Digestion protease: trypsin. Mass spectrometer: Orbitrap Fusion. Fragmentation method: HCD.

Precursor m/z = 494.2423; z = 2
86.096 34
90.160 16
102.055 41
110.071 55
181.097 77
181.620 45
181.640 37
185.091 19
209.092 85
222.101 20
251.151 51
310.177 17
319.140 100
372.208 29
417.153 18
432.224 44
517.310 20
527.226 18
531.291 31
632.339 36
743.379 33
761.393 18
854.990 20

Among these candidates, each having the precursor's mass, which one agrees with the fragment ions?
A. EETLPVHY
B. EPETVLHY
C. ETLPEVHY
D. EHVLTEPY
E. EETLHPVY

Option B.

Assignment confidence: 99%
Peaks accounted for:
y2 +HY	319.140
y3 +L	432.224
y4 +V	531.291
y5 +T	632.339
y6 +E	761.393
y6-18	743.379
b2-18	209.092
a1	102.055
internal LH	251.151
immonium L/I	86.096
immonium H	110.071